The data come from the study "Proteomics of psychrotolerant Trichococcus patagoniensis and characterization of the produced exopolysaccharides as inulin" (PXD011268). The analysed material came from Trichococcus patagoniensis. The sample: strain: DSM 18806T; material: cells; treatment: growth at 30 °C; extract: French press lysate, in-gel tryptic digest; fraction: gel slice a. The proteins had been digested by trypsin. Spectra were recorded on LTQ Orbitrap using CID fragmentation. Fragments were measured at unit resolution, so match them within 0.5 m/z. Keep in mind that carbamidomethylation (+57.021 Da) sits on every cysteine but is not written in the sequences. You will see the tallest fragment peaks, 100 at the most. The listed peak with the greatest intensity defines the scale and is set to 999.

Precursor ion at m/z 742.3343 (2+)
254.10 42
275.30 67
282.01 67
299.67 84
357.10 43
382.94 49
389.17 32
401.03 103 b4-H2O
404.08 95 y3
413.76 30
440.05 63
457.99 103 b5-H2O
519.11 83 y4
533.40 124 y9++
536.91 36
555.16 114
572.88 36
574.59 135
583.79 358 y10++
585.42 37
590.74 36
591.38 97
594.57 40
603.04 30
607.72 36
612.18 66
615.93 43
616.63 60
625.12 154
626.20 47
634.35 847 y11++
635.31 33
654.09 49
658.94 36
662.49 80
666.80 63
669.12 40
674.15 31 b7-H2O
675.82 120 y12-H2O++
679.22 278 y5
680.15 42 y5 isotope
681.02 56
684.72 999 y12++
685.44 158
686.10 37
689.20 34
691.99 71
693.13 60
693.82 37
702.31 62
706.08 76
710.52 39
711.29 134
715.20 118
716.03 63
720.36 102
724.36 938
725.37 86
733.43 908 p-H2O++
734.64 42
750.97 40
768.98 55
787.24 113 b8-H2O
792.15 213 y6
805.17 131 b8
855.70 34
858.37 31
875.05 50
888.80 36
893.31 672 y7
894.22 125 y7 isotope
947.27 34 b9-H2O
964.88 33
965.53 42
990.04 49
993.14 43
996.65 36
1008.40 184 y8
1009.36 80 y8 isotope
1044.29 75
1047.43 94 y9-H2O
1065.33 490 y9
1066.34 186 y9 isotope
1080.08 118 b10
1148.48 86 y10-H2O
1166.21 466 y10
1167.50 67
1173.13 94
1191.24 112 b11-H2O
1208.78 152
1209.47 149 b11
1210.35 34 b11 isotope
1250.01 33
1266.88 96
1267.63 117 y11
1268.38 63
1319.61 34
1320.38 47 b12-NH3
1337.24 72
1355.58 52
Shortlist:
  DTTTGDTLCDEKK [99%]
Modifications: only the fixed ones | Monoisotopic mass: 1482.6508 Da | Mass error: +2.2 ppm | Explained intensity: 60% | Bonds covered: 11 of 12 | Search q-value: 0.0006 | Neutral mass: 1482.654 Da | Order taken from the database: none